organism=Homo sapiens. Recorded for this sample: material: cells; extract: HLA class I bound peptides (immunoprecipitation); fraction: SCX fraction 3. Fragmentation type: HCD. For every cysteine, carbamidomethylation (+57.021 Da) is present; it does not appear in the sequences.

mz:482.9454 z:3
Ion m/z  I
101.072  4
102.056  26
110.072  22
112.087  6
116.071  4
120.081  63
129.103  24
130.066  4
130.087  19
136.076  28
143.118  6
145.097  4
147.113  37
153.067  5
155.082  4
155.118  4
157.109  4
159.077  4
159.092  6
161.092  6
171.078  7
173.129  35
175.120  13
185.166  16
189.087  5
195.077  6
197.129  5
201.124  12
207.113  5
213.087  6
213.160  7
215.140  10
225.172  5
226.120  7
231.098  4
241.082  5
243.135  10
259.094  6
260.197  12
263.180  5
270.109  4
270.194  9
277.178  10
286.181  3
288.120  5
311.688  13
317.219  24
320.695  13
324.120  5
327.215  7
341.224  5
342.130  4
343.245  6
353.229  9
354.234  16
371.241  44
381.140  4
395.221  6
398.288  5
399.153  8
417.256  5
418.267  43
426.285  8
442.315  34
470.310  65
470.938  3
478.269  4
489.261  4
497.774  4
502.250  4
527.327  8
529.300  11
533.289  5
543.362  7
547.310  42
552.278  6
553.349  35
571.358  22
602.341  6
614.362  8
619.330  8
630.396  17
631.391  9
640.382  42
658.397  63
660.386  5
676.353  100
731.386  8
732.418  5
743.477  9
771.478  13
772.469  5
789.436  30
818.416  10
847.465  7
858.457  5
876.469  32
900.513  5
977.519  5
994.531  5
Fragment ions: y1 (147.113), y2 (260.197), y3 (317.219), y4 (418.267), y5 (547.310), y6 (676.353), y7 (789.436), y7++ (395.221), y8 (876.469), y9 (977.519), y9++ (489.261), b2 (270.194), b3 (371.241), b4 (470.310), b5 (571.358), b5++ (286.181), b7 (771.478), b8 (900.513), y1-H2O (129.103), y1-NH3 (130.087), y4-NH3++ (201.124), y5-H2O (529.300), y8-H2O (858.457), b3-H2O (353.229), b5-H2O (553.349), b5-H2O++ (277.178), b6-H2O (640.382), b6-H2O++ (320.695), a3 (343.245), a4 (442.315), a5 (543.362), a7 (743.477), int TG (159.077), int TS-CO (161.092), int TS-H2O (171.078), int TS (189.087), int LT-H2O (197.129), int ET-H2O (213.087), int LT (215.140), int ET (231.098), int Q[Deamidated]E-H2O (241.082), int LQ[Deamidated] (243.135), int Q[Deamidated]E (259.094), int ETG-H2O (270.109), int ETG (288.120), E immonium (102.056), R-NH3 immonium (112.087)
First choice: RLTVTSLQ[Deamidated]ETGLK, 99%
Intensity explained: 61%; Backbone bonds with an ion: 11 of 12; Taxon: Homo sapiens; Precursor neutral mass: 1445.814 Da; Stretches of unproven order: R1-L2